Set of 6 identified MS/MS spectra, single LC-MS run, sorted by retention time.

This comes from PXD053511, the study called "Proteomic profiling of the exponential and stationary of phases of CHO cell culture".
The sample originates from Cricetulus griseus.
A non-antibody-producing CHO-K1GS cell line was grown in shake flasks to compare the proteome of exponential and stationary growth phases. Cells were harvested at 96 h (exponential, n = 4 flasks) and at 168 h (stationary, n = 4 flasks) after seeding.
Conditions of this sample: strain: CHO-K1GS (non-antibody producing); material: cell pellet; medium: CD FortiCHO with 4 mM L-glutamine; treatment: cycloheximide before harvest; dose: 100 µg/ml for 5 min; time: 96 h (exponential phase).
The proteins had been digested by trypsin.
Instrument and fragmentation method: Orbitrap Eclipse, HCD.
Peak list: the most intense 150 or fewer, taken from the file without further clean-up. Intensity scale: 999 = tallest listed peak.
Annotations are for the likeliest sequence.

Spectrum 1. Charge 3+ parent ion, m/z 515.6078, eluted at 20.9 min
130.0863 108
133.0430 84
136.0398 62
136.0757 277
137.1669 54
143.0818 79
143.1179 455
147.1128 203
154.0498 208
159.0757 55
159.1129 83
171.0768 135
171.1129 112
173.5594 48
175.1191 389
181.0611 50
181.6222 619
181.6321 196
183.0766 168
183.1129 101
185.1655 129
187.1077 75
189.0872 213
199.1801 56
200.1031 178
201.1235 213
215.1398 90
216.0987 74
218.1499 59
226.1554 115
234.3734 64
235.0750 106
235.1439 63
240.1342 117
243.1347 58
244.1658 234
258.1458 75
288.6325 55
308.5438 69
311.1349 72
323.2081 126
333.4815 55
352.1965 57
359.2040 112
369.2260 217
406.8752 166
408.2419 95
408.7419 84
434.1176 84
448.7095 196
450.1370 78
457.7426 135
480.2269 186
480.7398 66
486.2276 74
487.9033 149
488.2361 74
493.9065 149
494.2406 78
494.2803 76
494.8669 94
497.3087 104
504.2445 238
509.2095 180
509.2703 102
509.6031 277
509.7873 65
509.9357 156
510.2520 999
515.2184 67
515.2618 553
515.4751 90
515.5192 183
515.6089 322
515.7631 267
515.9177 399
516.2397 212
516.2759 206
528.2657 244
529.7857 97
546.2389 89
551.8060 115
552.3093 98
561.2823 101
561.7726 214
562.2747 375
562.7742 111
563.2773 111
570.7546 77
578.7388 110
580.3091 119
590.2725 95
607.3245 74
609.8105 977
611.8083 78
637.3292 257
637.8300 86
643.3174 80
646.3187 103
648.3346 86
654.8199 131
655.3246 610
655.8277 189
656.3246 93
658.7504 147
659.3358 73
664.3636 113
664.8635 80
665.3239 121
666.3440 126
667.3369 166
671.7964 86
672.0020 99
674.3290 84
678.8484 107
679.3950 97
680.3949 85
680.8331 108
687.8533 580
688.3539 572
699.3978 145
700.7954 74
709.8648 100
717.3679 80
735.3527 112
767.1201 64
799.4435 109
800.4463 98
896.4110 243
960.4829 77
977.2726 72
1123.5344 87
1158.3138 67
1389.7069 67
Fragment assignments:
| m/z | ion |
|---|---|
| 147.11 | y1 +K |
| 408.24 | y7++ |
| 529.79 | y9++ +QD |
| 580.31 | y10++ +T |
| 637.33 | y11++ +N |
| 687.85 | y12++ +T |
| 171.11 | b2 +GI |
| 130.09 | y1-NH3 |
| 678.85 | y12-H2O++ |
| 143.12 | a2 |
| 244.17 | a3 |
| 509.60 | precursor-H2O+++ |
| 515.61 | precursor+++ |
| 408.74 | y7++ 13C |
| 509.94 | precursor-H2O+++ 13C |
| 637.83 | y11++ 13C |
| 688.35 | y12++ 13C |
Assignment: GITNTQDQRPLSSK
Estimated probability: 90%
Bond coverage: 6 of 13
Observed mass: 1543.802 Da

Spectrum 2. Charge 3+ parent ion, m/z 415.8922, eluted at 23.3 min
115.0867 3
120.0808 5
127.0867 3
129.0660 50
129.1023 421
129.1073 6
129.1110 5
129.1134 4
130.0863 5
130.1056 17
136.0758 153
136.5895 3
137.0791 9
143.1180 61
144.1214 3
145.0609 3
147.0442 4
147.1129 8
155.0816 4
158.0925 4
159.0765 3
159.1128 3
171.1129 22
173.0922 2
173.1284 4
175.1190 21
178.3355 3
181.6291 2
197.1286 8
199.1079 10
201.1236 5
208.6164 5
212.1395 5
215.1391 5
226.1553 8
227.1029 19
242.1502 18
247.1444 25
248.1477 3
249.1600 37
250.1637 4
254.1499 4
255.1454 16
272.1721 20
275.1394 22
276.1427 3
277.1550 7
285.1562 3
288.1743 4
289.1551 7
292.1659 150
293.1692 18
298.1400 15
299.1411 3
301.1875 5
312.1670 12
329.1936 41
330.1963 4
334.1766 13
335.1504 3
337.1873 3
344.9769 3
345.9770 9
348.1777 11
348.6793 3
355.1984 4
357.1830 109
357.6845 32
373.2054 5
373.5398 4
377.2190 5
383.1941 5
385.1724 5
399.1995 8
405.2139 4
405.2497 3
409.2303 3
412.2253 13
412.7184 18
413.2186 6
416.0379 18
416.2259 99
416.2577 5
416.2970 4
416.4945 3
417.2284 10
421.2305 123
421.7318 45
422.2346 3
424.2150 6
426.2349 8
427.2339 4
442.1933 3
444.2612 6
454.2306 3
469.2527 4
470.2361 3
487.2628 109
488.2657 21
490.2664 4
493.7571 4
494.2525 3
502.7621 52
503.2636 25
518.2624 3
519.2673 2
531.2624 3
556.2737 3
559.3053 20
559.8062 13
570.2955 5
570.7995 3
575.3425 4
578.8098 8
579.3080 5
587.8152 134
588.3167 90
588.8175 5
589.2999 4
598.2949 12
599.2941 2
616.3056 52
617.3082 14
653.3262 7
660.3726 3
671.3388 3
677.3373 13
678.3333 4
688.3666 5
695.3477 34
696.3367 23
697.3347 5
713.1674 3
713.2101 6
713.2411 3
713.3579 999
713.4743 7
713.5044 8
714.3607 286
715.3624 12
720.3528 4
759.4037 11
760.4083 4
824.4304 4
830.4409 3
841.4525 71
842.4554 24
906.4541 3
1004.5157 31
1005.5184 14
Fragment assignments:
| m/z | ion |
|---|---|
| 175.12 | y1 +R |
| 272.17 | y2 +P |
| 136.59 | y2++ |
| 329.19 | y3 +G |
| 208.62 | y4++ +S |
| 487.26 | y5 +A |
| 616.31 | y6 +E |
| 713.36 | y7 +P |
| 357.18 | y7++ |
| 841.45 | y8 +K |
| 421.23 | y8++ |
| 1004.52 | y9 +Y |
| 502.76 | y9++ |
| 559.31 | y10++ +L |
| 373.21 | y10+++ |
| 587.82 | y11++ +G |
| 129.07 | b2 +AG |
| 242.15 | b3 +L |
| 405.21 | b4 +Y |
| 759.40 | b7 +KPE |
| 830.44 | b8 +A |
| 158.09 | y1-NH3 |
| 255.15 | y2-NH3 |
| 312.17 | y3-NH3 |
| 399.20 | y4-NH3 |
| 469.25 | y5-H2O |
| 470.24 | y5-NH3 |
| 598.29 | y6-H2O |
| 695.35 | y7-H2O |
| 696.34 | y7-NH3 |
| 348.18 | y7-H2O++ |
| 824.43 | y8-NH3 |
| 412.23 | y8-H2O++ |
| 412.72 | y8-NH3++ |
| 493.76 | y9-H2O++ |
| 494.25 | y9-NH3++ |
| 578.81 | y11-H2O++ |
| 377.22 | a4 |
| 127.09 | internal GP-CO |
| 143.12 | internal GL-CO |
| 145.06 | internal SG |
| 155.08 | internal GP |
| 159.08 | internal AS |
| 171.11 | internal GL |
| 199.11 | internal PE-CO |
| 226.16 | internal KP |
| 227.10 | internal PE |
| 249.16 | internal LY-CO |
| 277.16 | internal LY |
| 292.17 | internal YK |
| 298.14 | internal PEA |
| 334.18 | internal GLY |
| 337.19 | internal KPE-H2O |
| 355.20 | internal KPE |
| 385.17 | internal PEAS |
| 405.25 | internal LYK |
| 426.23 | internal KPEA |
| 442.19 | internal PEASG |
| 518.26 | internal YKPE |
| 129.11 | immonium R |
| 136.08 | immonium Y |
| 137.08 | immonium Y 13C |
| 144.12 | internal GL-CO 13C |
| 250.16 | internal LY-CO 13C |
| 293.17 | internal YK 13C |
| 299.14 | internal PEA 13C |
| 330.20 | y3 13C |
| 348.68 | y7-H2O++ 13C |
| 357.68 | y7++ 13C |
| 373.54 | y10+++ 13C |
| 413.22 | y8-NH3++ 13C |
| 421.73 | y8++ 13C |
| 422.23 | y8++ 13C2 |
| 427.23 | internal KPEA 13C |
| 488.27 | y5 13C |
| 503.26 | y9++ 13C |
| 559.81 | y10++ 13C |
| 579.31 | y11-H2O++ 13C |
| 588.32 | y11++ 13C |
| 588.82 | y11++ 13C2 |
| 599.29 | y6-H2O 13C |
| 617.31 | y6 13C |
| 697.33 | y7-NH3 13C |
| 714.36 | y7 13C |
| 715.36 | y7 13C2 |
| 760.41 | b7 13C |
| 842.46 | y8 13C |
| 1005.52 | y9 13C |
Assignment: AGLYKPEASGPR
Estimated probability: 99%
Bond coverage: 11 of 11
Observed mass: 1244.655 Da

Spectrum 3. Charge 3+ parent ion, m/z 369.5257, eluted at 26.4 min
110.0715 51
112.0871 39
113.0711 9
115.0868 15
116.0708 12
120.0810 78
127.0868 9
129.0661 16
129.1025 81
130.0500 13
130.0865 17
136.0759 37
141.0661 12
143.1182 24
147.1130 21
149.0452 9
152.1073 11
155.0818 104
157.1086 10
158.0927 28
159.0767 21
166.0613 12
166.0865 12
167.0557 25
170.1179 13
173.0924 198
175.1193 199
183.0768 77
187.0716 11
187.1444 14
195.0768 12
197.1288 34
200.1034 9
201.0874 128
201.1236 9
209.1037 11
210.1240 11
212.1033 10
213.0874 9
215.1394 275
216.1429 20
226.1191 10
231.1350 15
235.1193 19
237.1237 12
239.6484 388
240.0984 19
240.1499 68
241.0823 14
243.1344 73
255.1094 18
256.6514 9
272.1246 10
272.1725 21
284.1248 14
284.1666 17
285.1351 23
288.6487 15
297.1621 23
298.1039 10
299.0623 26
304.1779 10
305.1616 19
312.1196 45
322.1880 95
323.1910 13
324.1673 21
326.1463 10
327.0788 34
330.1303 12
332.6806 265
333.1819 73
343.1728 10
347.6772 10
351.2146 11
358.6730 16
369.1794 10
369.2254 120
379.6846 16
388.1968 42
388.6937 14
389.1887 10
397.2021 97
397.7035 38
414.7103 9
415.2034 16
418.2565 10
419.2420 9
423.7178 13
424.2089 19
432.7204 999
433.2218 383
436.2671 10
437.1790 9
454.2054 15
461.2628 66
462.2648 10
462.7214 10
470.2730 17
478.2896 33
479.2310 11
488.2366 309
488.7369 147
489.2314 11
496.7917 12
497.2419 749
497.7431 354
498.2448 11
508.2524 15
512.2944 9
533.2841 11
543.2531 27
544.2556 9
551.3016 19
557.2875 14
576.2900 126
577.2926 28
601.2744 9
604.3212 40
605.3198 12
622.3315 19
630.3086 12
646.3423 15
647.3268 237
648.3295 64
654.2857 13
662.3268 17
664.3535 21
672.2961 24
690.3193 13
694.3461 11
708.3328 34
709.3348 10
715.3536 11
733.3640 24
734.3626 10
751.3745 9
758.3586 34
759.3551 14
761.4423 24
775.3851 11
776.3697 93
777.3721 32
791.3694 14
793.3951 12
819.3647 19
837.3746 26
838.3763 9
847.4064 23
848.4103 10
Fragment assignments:
| m/z | ion |
|---|---|
| 175.12 | y1 +R |
| 322.19 | y2 +F |
| 478.29 | y3 +R |
| 239.65 | y3++ |
| 297.16 | y4++ +D |
| 664.35 | y5 +A |
| 332.68 | y5++ |
| 793.40 | y6 +E |
| 397.20 | y6++ |
| 432.72 | y7++ +A |
| 497.24 | y8++ +E |
| 243.13 | b2 +LE |
| 157.11 | y1-H2O |
| 158.09 | y1-NH3 |
| 304.18 | y2-H2O |
| 305.16 | y2-NH3 |
| 461.26 | y3-NH3 |
| 231.14 | y3-NH3++ |
| 576.29 | y4-NH3 |
| 288.65 | y4-NH3++ |
| 646.34 | y5-H2O |
| 647.33 | y5-NH3 |
| 324.17 | y5-NH3++ |
| 775.39 | y6-H2O |
| 776.37 | y6-NH3 |
| 388.20 | y6-H2O++ |
| 847.41 | y7-NH3 |
| 423.72 | y7-H2O++ |
| 424.21 | y7-NH3++ |
| 488.24 | y8-H2O++ |
| 215.14 | a2 |
| 159.08 | internal AD-CO |
| 173.09 | internal EA-CO |
| 183.08 | internal EA-H2O |
| 187.07 | internal AD |
| 201.09 | internal EA |
| 272.12 | internal AEA |
| 312.12 | internal EAE-H2O |
| 330.13 | internal EAE |
| 343.17 | internal ADR |
| 112.09 | immonium R-NH3 |
| 120.08 | immonium F |
| 216.14 | a2 13C |
| 240.15 | y3++ 13C |
| 323.19 | y2 13C |
| 333.18 | y5++ 13C |
| 397.70 | y6++ 13C |
| 433.22 | y7++ 13C |
| 462.26 | y3-NH3 13C |
| 488.74 | y8-H2O++ 13C |
| 497.74 | y8++ 13C |
| 498.24 | y8++ 13C2 |
| 577.29 | y4-NH3 13C |
| 648.33 | y5-NH3 13C |
| 777.37 | y6-NH3 13C |
| 848.41 | y7-NH3 13C |
Assignment: LEAEADRFR
Estimated probability: 99%
Bond coverage: 8 of 8
Observed mass: 1105.555 Da

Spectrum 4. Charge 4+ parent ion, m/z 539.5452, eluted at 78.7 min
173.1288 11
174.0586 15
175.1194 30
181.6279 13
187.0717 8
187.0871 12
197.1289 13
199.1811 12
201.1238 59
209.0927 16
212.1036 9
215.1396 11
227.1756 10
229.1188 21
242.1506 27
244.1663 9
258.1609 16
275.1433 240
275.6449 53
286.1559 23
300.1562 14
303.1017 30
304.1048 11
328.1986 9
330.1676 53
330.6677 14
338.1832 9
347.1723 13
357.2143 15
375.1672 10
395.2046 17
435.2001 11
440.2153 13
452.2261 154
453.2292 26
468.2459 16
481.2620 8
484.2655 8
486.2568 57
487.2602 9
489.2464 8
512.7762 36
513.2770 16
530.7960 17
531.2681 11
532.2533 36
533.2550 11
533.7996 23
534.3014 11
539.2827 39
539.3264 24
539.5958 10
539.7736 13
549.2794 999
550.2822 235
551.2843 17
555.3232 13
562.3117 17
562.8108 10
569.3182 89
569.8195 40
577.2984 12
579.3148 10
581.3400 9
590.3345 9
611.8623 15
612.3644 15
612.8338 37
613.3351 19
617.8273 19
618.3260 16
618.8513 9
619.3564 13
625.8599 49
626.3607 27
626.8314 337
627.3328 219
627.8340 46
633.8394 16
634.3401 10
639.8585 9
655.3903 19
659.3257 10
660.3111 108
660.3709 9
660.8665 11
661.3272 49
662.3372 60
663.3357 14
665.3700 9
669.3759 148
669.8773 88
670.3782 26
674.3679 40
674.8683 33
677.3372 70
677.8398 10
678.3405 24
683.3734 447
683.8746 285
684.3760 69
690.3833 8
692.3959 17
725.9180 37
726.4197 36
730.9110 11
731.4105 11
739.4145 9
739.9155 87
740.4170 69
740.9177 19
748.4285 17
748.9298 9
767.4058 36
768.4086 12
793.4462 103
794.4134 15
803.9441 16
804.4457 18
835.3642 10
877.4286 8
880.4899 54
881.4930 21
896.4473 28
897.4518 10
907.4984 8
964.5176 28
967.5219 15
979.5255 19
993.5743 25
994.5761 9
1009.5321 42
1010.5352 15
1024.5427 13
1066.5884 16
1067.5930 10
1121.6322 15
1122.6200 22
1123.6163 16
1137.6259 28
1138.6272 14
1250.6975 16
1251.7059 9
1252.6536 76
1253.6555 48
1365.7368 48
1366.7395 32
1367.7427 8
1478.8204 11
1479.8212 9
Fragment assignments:
| m/z | ion |
|---|---|
| 175.12 | y1 +R |
| 338.18 | y2 +Y |
| 395.20 | y3 +G |
| 452.23 | y4 +G |
| 549.28 | y5 +P |
| 275.14 | y5++ |
| 677.34 | y6 +Q |
| 229.12 | b2 +DL |
| 357.21 | b3 +K |
| 486.26 | b4 +E |
| 967.52 | b8 |
| 484.27 | b8++ |
| 1066.59 | b9 +V |
| 533.80 | b9++ |
| 562.31 | b10++ +G |
| 1252.65 | b11 +E |
| 626.83 | b11++ |
| 1365.74 | b12 +L |
| 683.37 | b12++ |
| 1478.82 | b13 +L |
| 739.92 | b13++ |
| 803.94 | b14++ +Q |
| 435.20 | y4-NH3 |
| 532.25 | y5-NH3 |
| 660.31 | y6-NH3 |
| 468.25 | b4-H2O |
| 617.83 | b11-H2O++ |
| 674.37 | b12-H2O++ |
| 730.91 | b13-H2O++ |
| 201.12 | a2 |
| 187.07 | internal GE |
| 199.18 | internal LL-CO |
| 212.10 | internal PGG |
| 227.18 | internal LL |
| 242.15 | internal LQ |
| 300.16 | internal GEL |
| 375.17 | internal PGGY |
| 581.34 | internal PDRIV |
| 275.64 | y5++ 13C |
| 453.23 | y4 13C |
| 487.26 | b4 13C |
| 533.26 | y5-NH3 13C |
| 534.30 | b9++ 13C |
| 550.28 | y5 13C |
| 551.28 | y5 13C2 |
| 562.81 | b10++ 13C |
| 618.33 | b11-H2O++ 13C |
| 627.33 | b11++ 13C |
| 627.83 | b11++ 13C2 |
| 674.87 | b12-H2O++ 13C |
| 678.34 | y6 13C |
| 683.87 | b12++ 13C |
| 684.38 | b12++ 13C2 |
| 731.41 | b13-H2O++ 13C |
| 740.42 | b13++ 13C |
| 740.92 | b13++ 13C2 |
| 804.45 | b14++ 13C |
| 1067.59 | b9 13C |
| 1253.66 | b11 13C |
| 1366.74 | b12 13C |
| 1367.74 | b12 13C2 |
| 1479.82 | b13 13C |
Assignment: DLKEPDRIVGELLQPGGYR
Estimated probability: 99%
Bond coverage: 14 of 18
Observed mass: 2154.152 Da

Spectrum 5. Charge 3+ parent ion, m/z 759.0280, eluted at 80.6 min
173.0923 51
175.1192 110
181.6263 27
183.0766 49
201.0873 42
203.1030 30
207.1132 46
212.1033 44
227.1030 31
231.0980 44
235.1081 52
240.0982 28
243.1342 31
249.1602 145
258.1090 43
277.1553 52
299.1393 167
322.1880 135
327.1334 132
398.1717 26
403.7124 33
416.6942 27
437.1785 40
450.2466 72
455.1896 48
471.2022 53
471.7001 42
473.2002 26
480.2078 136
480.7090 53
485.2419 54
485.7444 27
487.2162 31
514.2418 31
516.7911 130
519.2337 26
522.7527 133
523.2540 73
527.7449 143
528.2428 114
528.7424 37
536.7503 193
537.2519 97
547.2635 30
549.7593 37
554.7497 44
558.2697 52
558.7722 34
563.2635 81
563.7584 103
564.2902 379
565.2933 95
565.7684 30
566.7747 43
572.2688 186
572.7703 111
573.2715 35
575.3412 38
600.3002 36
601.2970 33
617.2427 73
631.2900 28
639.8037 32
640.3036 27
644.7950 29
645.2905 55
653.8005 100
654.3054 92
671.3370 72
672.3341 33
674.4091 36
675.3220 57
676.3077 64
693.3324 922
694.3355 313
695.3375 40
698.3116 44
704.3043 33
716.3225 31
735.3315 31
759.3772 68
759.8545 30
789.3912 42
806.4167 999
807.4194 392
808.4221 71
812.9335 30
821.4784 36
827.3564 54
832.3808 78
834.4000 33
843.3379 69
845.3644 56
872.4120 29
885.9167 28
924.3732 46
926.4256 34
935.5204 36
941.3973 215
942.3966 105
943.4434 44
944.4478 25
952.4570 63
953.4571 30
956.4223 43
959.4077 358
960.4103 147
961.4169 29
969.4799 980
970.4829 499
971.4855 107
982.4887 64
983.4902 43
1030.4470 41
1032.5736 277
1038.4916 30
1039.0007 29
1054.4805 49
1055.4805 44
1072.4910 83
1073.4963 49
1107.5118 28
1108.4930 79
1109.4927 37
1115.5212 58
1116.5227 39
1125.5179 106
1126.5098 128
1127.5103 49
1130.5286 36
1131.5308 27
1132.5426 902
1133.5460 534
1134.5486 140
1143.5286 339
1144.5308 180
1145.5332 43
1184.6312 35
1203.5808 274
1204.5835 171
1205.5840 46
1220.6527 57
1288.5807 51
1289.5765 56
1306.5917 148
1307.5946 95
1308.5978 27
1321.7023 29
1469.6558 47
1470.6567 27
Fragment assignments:
| m/z | ion |
|---|---|
| 175.12 | y1 +R |
| 322.19 | y2 +F |
| 450.25 | y3 +Q |
| 564.29 | y4 +N |
| 693.33 | y5 +E |
| 806.42 | y6 +I |
| 403.71 | y6++ |
| 969.48 | y7 +Y |
| 485.24 | y7++ |
| 1132.54 | y8 +Y |
| 566.77 | y8++ |
| 1203.58 | y9 +A |
| 201.09 | b2 +EA |
| 258.11 | b3 +G |
| 473.20 | b5 +SQ |
| 716.32 | b7 +KD |
| 845.36 | b8 +E |
| 959.41 | b9 +N |
| 480.21 | b9++ |
| 1072.49 | b10 +L |
| 536.75 | b10++ |
| 1143.53 | b11 +A |
| 572.27 | b11++ |
| 1306.59 | b12 +Y |
| 653.80 | b12++ |
| 1469.66 | b13 +Y |
| 735.33 | b13++ |
| 547.26 | y4-NH3 |
| 675.32 | y5-H2O |
| 676.31 | y5-NH3 |
| 789.39 | y6-NH3 |
| 952.46 | y7-NH3 |
| 1115.52 | y8-NH3 |
| 183.08 | b2-H2O |
| 240.10 | b3-H2O |
| 327.13 | b4-H2O |
| 455.19 | b5-H2O |
| 698.31 | b7-H2O |
| 827.36 | b8-H2O |
| 941.40 | b9-H2O |
| 471.20 | b9-H2O++ |
| 1054.48 | b10-H2O |
| 527.74 | b10-H2O++ |
| 1125.52 | b11-H2O |
| 1126.51 | b11-NH3 |
| 563.26 | b11-H2O++ |
| 563.76 | b11-NH3++ |
| 1288.58 | b12-H2O |
| 1289.58 | b12-NH3 |
| 644.80 | b12-H2O++ |
| 645.29 | b12-NH3++ |
| 173.09 | a2 |
| 207.11 | internal AY-CO |
| 235.11 | internal AY |
| 243.13 | internal IE |
| 249.16 | internal YI-CO |
| 277.16 | internal YI |
| 398.17 | internal AYY |
| 487.22 | internal KDEN |
| 471.70 | b9-H2O++ 13C |
| 480.71 | b9++ 13C |
| 485.74 | y7++ 13C |
| 528.24 | b10-H2O++ 13C |
| 528.74 | b10-H2O++ 13C2 |
| 537.25 | b10++ 13C |
| 565.29 | y4 13C |
| 572.77 | b11++ 13C |
| 573.27 | b11++ 13C2 |
| 654.31 | b12++ 13C |
| 694.34 | y5 13C |
| 695.34 | y5 13C2 |
| 807.42 | y6 13C |
| 808.42 | y6 13C2 |
| 942.40 | b9-H2O 13C |
| 953.46 | y7-NH3 13C |
| 960.41 | b9 13C |
| 961.42 | b9 13C2 |
| 970.48 | y7 13C |
| 971.49 | y7 13C2 |
| 1055.48 | b10-H2O 13C |
| 1073.50 | b10 13C |
| 1116.52 | y8-NH3 13C |
| 1127.51 | b11-NH3 13C |
| 1133.55 | y8 13C |
| 1134.55 | y8 13C2 |
| 1144.53 | b11 13C |
| 1145.53 | b11 13C2 |
| 1204.58 | y9 13C |
| 1205.58 | y9 13C2 |
| 1307.59 | b12 13C |
| 1308.60 | b12 13C2 |
| 1470.66 | b13 13C |
Assignment: EAGSQKDENLAYYIENQFR
Estimated probability: 99%
Bond coverage: 15 of 18
Observed mass: 2274.062 Da

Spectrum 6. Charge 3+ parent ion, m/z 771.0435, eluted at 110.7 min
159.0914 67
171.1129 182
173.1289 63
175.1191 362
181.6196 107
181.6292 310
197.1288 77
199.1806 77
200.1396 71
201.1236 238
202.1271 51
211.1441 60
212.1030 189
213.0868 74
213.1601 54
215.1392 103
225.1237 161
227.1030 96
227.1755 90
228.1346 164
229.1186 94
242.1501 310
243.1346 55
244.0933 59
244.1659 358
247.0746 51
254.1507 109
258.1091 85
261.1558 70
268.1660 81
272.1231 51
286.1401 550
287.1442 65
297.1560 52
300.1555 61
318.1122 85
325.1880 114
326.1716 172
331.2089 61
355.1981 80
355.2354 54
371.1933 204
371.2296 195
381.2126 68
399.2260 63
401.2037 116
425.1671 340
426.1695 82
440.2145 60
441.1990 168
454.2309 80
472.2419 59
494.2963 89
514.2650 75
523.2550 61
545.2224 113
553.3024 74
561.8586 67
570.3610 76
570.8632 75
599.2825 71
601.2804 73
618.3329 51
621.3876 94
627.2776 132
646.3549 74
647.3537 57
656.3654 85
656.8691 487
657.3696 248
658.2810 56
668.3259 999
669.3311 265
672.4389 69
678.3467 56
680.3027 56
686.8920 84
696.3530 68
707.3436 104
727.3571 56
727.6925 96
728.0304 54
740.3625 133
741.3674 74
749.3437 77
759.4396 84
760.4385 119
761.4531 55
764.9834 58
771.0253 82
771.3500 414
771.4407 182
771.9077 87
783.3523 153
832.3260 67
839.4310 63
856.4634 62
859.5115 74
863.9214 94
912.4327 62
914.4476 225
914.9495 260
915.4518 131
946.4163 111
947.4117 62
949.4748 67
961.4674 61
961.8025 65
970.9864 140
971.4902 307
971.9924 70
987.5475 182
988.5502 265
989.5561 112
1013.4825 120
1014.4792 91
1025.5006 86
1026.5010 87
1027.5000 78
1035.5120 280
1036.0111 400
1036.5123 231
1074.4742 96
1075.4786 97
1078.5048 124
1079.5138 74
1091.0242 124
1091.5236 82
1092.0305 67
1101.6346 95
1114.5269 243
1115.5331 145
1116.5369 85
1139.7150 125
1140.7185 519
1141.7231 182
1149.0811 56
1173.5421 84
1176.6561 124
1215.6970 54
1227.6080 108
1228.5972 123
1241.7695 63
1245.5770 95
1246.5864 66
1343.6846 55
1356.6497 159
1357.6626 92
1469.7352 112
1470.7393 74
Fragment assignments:
| m/z | ion |
|---|---|
| 244.17 | y2 +PK |
| 668.33 | y6 |
| 783.35 | y7 +D |
| 946.42 | y8 +Y |
| 1074.47 | y9 +Q |
| 1173.54 | y10 +V |
| 171.11 | b2 +GL |
| 286.14 | b3 +D |
| 399.23 | b4 +I |
| 1025.50 | b9 |
| 381.21 | b4-H2O |
| 371.23 | a4 |
| 425.17 | internal DPPD |
| 441.20 | internal PEVD |
| 514.27 | internal VDWI |
| 627.28 | internal PEVDW |
| 740.36 | internal PEVDWI |
| 159.09 | immonium W |
| 287.14 | b3 13C |
| 426.17 | internal DPPD 13C |
| 669.33 | y6 13C |
| 741.37 | internal PEVDWI 13C |
| 947.41 | y8 13C |
| 1026.50 | b9 13C |
| 1027.50 | b9 13C2 |
| 1075.48 | y9 13C |
Assignment: GLDIPEVDWIVQYDPPDDPK
Estimated probability: 99%
Bond coverage: 10 of 19
Observed mass: 2310.109 Da
Probably co-isolated: DLPNIEVLLSDGVR/2 at m/z 770.42, with y1 175.12, b2 229.12, b3 326.17, y3 331.21, b4 440.21, b5 553.30, y6 646.35, y7 759.44, y9 987.55